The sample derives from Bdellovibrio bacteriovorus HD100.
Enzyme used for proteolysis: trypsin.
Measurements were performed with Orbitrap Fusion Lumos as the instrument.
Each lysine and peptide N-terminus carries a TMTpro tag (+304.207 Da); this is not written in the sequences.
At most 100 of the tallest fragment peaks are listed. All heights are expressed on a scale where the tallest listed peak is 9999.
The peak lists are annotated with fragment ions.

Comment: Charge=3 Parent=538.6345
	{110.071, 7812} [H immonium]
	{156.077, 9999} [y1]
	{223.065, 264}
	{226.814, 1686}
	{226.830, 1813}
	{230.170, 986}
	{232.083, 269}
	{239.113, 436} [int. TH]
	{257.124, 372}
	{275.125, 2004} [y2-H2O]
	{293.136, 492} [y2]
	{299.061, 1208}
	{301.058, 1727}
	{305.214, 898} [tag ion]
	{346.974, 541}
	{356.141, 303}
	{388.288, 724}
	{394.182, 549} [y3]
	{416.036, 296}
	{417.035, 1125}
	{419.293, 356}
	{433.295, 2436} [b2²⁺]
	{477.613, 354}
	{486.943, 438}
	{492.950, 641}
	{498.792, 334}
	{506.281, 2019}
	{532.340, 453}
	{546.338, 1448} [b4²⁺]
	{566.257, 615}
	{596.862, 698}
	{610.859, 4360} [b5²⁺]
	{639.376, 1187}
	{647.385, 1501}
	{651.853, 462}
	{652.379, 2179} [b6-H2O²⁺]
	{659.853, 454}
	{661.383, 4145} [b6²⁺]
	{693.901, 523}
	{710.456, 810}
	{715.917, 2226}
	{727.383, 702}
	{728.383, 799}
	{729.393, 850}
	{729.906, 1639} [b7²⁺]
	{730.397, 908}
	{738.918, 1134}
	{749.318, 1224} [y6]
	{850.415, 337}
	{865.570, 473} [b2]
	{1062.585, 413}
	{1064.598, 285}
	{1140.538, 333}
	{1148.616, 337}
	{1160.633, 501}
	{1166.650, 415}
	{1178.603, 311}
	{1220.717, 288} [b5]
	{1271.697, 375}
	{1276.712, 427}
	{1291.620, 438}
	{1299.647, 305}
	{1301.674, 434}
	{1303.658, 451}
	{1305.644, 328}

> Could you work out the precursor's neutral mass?
1612.882 Da, found by subtracting 1.00728 from the m/z and multiplying the difference by 3.

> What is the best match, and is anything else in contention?
QKPEETHH
Assignment confidence: confident, 98%
Runners-up: none

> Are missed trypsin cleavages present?
Missed sites: 0.

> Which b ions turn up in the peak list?
b2, b4, b5, b6 and b7.